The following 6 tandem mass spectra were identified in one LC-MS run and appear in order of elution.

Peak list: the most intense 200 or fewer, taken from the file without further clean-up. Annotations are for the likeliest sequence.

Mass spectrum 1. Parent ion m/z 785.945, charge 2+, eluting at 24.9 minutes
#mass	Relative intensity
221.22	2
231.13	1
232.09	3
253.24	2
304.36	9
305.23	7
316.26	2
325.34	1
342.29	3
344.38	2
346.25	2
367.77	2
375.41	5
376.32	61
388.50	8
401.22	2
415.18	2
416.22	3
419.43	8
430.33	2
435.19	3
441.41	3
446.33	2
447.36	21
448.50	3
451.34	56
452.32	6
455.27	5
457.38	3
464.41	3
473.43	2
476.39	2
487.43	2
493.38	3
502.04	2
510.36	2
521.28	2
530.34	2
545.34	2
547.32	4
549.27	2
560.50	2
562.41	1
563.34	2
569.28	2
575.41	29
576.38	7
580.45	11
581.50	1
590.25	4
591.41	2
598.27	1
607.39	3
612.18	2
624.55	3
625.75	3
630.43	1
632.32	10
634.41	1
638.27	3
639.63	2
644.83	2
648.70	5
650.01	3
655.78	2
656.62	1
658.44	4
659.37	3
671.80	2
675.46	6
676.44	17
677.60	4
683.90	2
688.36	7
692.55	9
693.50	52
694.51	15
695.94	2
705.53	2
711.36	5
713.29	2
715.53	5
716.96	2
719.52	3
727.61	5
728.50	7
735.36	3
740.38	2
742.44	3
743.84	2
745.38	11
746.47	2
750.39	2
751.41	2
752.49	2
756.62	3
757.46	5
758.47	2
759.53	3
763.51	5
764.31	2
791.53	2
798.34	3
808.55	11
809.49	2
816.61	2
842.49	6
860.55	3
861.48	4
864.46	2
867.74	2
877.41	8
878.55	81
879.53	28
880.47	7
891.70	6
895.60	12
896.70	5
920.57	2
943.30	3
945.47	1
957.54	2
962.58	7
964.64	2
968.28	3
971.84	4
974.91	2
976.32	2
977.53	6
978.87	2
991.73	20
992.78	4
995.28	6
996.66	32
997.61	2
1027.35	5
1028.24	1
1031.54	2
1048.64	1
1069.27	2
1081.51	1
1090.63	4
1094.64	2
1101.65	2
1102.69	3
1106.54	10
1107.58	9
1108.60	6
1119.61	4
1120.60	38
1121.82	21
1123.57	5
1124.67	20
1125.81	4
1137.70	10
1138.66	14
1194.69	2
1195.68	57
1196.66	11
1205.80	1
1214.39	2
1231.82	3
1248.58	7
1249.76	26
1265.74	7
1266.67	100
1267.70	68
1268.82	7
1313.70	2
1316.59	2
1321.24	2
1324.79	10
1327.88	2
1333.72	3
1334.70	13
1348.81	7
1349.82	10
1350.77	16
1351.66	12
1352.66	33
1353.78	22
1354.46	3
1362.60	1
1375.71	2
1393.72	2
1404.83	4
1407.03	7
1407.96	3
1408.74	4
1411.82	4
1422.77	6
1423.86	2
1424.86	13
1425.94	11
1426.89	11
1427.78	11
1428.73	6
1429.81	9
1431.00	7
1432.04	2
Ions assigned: b(6) 878.55, b(1) 376.32, y(8) 1195.68, y(1) 451.34, y(3) 693.50, b(8) 1120.60, y(6) 996.66, b(3) 575.41, b(6) iso1 879.53, b(2) 447.36, y(7) 1124.67, b(7) 991.73, b(4) 676.44, y(3) iso1 694.51, y(5) 895.60, y(8) iso1 1196.66, b(5)-H2O 745.38, y(4) 808.55, y(2) 580.45, a(2) 419.43, b(3) iso1 576.38, y(3)-H2O 675.46, y(1) iso1 452.32, y(5) iso1 896.70, b(5) 763.51, a(3) 547.32, b(4)-H2O 658.44, b(6)-NH3 861.48, b(4) iso1 677.60, y(7) iso1 1125.81, b(7) iso1 992.78, b(8)-H2O 1102.69, b(6)-H2O 860.55, y(6) iso1 997.61, y(4) iso1 809.49, b(5) iso1 764.31, y(2) iso1 581.50
Ranking: {"[iTRAQ8plex]-AAQTSDLEK[iTRAQ8plex]": "99%"}
Monoisotopic mass: 1569.8824 Da

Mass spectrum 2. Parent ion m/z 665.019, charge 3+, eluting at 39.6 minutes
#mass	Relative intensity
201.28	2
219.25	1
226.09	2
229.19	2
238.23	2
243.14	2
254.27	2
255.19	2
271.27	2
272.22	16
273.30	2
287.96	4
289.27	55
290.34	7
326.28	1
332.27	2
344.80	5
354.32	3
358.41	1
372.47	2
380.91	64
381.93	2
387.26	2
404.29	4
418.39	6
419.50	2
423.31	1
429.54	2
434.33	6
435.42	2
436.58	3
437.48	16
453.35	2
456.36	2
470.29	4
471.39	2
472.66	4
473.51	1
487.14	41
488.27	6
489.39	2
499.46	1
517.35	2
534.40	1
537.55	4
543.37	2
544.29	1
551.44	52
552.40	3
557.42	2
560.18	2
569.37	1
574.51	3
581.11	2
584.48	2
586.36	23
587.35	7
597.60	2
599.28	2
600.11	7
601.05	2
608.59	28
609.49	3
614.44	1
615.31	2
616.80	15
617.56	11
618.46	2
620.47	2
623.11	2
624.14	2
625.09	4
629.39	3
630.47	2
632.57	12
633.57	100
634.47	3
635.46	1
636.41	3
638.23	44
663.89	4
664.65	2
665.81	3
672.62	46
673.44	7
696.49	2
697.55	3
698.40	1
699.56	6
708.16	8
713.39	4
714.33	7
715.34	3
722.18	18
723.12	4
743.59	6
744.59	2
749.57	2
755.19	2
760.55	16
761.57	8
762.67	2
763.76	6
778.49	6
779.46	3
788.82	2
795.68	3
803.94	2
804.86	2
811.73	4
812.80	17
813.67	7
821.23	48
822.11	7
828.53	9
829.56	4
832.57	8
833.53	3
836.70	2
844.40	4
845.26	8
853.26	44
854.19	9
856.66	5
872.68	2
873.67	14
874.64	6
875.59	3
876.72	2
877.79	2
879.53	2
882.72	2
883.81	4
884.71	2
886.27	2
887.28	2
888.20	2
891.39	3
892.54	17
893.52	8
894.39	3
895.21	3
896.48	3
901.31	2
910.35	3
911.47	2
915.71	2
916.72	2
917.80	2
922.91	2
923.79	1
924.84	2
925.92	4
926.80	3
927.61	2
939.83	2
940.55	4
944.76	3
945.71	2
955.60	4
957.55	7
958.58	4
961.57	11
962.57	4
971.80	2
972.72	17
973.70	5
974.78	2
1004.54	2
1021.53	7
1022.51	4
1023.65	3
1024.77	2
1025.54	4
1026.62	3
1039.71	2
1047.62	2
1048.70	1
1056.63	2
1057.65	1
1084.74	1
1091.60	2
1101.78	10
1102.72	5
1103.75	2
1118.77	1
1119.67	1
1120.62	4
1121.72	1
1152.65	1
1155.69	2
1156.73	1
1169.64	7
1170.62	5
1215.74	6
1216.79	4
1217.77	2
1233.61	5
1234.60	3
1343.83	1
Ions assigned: b(4)^2 380.91, y(2) 289.27, b(7)^2 or y(4) 551.44, b(9)^2 672.62, b(12)^2 853.26, b(6)^2 487.14, b(8)^2 or y(10)-H2O^2 608.59, b(10)^2 722.18, y(7) 892.54, b(6) 972.72, b(5)^2 437.48, y(2)-NH3 272.22, b(4) 760.55, b(5) 873.67, b(7) 1101.78, b(4) iso1 761.57, y(7) iso1 893.52, y(8) 1021.53, b(5) iso1 874.64, y(6) 778.49, b(1) 418.39, b(4)-NH3 743.59, y(10) 1233.61, b(6) iso1 973.70, b(7) iso1 1102.72, b(5)-NH3 856.66, y(3) 404.29, y(9) 1120.62, y(8) iso1 1022.51, y(10) iso1 1234.60, b(2) 574.51, b(4)-NH3 iso1 744.59, b(1) iso1 419.50, y(9) iso1 1121.72
Ranking: {"[iTRAQ8plex]-IRADIVENQVM[Oxidation]DNR": "99%"}
Monoisotopic mass: 1992.0365 Da

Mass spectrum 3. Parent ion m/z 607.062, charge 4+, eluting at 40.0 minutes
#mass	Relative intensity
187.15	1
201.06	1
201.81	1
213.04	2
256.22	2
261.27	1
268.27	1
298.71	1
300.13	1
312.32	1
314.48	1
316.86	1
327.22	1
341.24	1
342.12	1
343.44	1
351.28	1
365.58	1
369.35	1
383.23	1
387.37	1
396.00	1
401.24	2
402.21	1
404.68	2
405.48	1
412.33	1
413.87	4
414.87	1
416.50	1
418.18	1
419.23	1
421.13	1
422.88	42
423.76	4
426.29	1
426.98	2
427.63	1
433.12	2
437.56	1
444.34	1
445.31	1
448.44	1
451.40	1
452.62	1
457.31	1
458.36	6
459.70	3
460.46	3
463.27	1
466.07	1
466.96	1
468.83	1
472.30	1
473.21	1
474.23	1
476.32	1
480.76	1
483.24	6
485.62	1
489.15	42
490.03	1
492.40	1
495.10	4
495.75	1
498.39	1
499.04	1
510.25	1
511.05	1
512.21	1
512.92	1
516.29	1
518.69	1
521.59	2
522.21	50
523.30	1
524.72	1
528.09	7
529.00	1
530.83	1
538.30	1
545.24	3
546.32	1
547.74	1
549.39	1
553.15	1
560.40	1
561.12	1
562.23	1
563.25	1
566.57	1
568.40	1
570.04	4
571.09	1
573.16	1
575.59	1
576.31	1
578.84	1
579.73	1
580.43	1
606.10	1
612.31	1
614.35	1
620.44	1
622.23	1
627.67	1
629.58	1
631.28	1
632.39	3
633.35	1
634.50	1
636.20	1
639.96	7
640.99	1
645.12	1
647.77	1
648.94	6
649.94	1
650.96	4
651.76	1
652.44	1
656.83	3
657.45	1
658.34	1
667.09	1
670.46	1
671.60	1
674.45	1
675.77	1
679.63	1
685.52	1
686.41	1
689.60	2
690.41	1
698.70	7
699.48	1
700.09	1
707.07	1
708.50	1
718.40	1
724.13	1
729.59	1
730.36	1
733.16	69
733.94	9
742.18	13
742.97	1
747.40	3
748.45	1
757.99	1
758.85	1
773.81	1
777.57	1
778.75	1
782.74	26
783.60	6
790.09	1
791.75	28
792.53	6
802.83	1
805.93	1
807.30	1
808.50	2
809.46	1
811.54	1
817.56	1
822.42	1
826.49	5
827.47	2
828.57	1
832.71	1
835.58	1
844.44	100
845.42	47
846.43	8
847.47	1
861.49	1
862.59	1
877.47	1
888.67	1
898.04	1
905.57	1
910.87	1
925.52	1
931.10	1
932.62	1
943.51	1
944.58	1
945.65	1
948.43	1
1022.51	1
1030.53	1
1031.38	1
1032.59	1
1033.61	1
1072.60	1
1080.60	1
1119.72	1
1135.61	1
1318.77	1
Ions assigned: y(8) 844.44, b(11)-H2O^2 733.16, y(8) iso1 845.42, y(8)^2 422.88, b(2) 489.15, b(12)^2 791.75, b(12)-H2O^2 or y(15)^2 782.74, b(11)^2 742.18, b(10)^2 698.70, b(9)^2 648.94, y(4) 458.36, y(8)-H2O 826.49, b(7)^2 570.04, y(6) 632.39, y(7) 747.40, y(5) 545.24, y(8)-H2O iso1 827.47, y(6) iso1 633.35, y(7) iso1 748.45, y(5) iso1 546.32, b(2) iso1 490.03
Ranking: {"[iTRAQ8plex]-ALRTDYNASVSVPDSSGPER": "99%"}
Monoisotopic mass: 2424.2188 Da

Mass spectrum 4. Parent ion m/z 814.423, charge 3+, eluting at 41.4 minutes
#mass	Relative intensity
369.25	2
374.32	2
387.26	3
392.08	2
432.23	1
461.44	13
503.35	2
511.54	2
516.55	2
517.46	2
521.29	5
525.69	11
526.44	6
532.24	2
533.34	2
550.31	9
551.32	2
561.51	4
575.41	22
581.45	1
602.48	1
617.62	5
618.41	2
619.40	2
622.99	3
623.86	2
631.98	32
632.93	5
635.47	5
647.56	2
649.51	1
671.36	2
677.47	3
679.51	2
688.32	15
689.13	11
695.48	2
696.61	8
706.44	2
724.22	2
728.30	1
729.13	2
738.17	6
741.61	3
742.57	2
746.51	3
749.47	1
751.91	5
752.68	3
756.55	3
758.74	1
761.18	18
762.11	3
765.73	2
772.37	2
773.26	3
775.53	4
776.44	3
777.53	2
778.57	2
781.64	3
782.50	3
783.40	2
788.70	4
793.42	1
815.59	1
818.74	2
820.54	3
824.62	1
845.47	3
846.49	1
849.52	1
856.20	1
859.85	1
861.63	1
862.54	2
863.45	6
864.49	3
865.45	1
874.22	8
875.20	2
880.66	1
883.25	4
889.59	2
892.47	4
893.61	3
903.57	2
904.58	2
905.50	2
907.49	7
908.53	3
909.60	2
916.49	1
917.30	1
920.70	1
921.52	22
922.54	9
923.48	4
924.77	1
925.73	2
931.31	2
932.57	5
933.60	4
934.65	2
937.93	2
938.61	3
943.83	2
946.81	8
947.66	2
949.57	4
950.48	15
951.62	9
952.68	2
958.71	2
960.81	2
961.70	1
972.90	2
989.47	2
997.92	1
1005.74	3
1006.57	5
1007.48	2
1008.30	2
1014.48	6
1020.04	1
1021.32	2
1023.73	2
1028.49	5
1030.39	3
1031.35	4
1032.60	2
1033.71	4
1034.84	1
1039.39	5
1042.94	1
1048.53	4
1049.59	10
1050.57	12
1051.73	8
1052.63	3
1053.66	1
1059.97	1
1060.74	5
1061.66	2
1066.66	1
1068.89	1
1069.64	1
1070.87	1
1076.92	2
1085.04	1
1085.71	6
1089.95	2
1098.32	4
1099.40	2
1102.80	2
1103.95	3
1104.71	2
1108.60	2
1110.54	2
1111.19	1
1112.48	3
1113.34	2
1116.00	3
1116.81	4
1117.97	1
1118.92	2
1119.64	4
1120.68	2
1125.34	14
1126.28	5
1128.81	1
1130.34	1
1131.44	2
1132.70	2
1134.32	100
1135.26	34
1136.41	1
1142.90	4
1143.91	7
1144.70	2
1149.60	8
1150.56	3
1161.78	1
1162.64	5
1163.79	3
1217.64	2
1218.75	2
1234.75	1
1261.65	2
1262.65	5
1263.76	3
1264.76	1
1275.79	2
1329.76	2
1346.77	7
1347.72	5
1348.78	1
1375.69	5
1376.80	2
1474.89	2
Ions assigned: b(17)^2 1134.32, b(8)^2 631.98, b(5) 921.52, b(7)^2 575.41, y(13)^2 761.18, y(8)-NH3 950.48, b(9)^2 or y(5)-H2O 688.32, b(17)-H2O^2 1125.34, b(5)^2 461.44, b(6) 1050.57, b(6)^2 or y(9)-NH3^2 525.69, y(9)-NH3 1049.59, y(4) 550.31, b(5) iso1 922.54, y(8)-NH3 iso1 951.62, y(12)^2 696.61, b(7) 1149.60, b(6) iso1 1051.73, b(9) 1375.69, b(2) 521.29, b(8) 1262.65, y(3) 387.26, b(8) iso1 1263.76, b(7) iso1 1150.56, b(3) 677.47, y(5) 706.44, b(10) 1474.89, b(9) iso1 1376.80, y(4) iso1 551.32
Ranking: {"[iTRAQ8plex]-SEREDEVLLVSSSRYPDR": "99%"}
Monoisotopic mass: 2440.2501 Da

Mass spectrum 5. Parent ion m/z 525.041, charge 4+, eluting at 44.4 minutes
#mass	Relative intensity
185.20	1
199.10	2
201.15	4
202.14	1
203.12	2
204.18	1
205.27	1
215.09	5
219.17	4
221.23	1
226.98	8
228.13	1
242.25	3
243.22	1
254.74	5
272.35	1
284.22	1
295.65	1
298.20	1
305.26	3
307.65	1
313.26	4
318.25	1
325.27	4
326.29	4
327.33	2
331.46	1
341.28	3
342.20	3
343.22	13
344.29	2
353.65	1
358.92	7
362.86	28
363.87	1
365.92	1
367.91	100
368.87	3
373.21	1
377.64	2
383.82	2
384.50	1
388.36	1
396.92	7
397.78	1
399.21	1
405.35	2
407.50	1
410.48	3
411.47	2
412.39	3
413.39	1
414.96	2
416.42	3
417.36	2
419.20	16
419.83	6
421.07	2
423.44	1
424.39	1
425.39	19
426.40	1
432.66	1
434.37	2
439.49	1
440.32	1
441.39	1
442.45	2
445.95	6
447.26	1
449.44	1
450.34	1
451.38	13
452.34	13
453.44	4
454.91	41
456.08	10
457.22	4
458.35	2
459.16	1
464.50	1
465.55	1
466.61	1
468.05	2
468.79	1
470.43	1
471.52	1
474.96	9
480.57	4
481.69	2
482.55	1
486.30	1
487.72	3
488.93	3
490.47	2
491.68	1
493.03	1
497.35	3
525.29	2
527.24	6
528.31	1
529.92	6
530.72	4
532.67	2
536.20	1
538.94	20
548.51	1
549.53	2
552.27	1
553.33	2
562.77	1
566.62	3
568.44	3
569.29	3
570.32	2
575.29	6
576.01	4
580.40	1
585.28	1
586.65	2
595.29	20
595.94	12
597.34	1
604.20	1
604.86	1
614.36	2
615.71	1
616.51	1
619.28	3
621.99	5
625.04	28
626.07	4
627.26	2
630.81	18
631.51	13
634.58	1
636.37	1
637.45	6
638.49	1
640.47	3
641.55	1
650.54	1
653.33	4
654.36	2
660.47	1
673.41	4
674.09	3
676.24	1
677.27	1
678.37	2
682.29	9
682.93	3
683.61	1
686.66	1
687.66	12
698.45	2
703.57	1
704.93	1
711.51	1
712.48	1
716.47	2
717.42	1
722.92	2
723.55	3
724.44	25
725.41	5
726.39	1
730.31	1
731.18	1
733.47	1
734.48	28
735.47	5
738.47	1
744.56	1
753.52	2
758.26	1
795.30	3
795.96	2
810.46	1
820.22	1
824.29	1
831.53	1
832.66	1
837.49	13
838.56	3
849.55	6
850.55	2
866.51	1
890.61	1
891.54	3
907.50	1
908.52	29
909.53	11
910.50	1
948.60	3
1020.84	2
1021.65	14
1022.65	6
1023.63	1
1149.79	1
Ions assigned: y(4)^2 367.91, b(6)^2 454.91, b(6) 908.52, y(4) 734.48, b(4)^2 362.86, b(9)^2 625.04, b(4) 724.44, y(7)^2 538.94, y(8)^2 595.29, y(5)^2 425.39, y(9)^2 630.81, b(7) 1021.65, b(1) 452.34, y(1) 451.38, b(5) 837.49, y(10)^2 687.66, b(6) iso1 909.53, b(10)^2 682.29, y(6)^2 474.96, y(3) 637.45, y(5) 849.55, b(7) iso1 1022.65, b(4) iso1 725.41, y(4) iso1 735.47, b(1) iso1 453.44, b(3) 653.33, b(5) iso1 838.56, y(6) 948.60, b(6)-NH3 891.54, y(4)-H2O 716.47, y(1)-NH3 434.37, y(5) iso1 850.55, b(3) iso1 654.36, y(3) iso1 638.49, y(4)-H2O iso1 717.42
Ranking: {"[iTRAQ8plex]-M[Oxidation]SNALAIQVDPEGK[iTRAQ8plex]": "99%"}
Monoisotopic mass: 2096.1397 Da

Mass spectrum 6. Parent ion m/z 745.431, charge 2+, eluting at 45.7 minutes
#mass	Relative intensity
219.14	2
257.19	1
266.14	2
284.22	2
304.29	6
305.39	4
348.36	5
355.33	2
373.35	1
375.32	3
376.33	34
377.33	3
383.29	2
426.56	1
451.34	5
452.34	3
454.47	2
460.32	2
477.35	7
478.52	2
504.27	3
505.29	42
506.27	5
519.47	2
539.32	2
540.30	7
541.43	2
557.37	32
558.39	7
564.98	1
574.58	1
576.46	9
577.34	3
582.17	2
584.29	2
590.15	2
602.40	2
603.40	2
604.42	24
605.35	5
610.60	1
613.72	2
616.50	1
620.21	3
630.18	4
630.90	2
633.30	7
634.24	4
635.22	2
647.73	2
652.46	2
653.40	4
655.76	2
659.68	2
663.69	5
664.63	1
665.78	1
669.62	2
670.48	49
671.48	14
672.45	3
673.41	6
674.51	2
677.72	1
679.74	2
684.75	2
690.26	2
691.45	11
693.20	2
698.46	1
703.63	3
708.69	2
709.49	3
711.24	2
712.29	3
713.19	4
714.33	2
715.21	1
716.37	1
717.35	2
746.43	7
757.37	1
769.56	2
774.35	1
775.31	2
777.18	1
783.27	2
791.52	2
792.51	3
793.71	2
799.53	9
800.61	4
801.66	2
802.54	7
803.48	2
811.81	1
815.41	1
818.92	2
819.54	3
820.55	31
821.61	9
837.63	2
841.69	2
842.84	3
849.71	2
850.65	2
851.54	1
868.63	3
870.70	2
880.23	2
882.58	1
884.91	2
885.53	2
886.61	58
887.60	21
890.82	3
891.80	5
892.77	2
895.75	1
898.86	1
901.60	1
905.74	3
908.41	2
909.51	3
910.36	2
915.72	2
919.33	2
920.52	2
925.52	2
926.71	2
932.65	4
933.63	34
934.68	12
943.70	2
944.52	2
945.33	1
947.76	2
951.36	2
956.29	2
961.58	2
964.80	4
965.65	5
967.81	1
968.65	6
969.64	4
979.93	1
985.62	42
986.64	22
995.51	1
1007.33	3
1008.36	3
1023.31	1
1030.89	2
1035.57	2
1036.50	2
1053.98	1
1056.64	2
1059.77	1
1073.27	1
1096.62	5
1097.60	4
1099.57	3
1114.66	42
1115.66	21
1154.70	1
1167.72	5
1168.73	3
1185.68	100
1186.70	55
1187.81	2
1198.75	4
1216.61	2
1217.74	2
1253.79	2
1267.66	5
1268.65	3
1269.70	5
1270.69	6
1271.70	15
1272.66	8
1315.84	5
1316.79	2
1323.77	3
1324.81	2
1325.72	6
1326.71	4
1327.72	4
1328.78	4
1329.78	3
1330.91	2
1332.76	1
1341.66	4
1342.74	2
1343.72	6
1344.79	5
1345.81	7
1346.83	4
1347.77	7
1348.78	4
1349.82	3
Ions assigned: y(8) 886.61, y(6) 670.48, y(10) 1114.66, y(9) 985.62, b(2) 505.29, b(1) 376.33, b(6) 933.63, y(5) 557.37, b(5) 820.55, b(3) 604.42, y(9) iso1 986.64, y(10) iso1 1115.66, y(8) iso1 887.60, y(6) iso1 671.48, b(6) iso1 934.68, b(4) 691.45, b(5) iso1 821.61, y(7) 799.53, a(3) 576.46, a(2) 477.35, b(5)-H2O 802.54, y(5) iso1 558.39, b(4)-H2O 673.41, b(2) iso1 506.27, b(10) 1315.84, b(3) iso1 605.35, y(10)-H2O 1096.62, a(1) 348.36, y(7) iso1 800.61, b(9)-H2O 1198.75, b(1) iso1 377.33, y(8)-H2O 868.63, b(8)-H2O 1099.57, a(5) 792.51, y(4) 460.32, b(10) iso1 1316.79, b(5)-H2O iso1 803.48, y(6)-H2O 652.46, b(4)-H2O iso1 674.51
Ranking: {"[iTRAQ8plex]-AEVSELPSVVR": "99%"}
Monoisotopic mass: 1488.8455 Da

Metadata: The sample was taken from Rattus rattus. Recorded for this sample: material: INS-1E insulinoma cells; strain: INS-1E. For digestion, trypsin was used. Instrument: LTQ Orbitrap Velos (fragmentation by CID). Expect fragment mass errors of up to 0.5 m/z.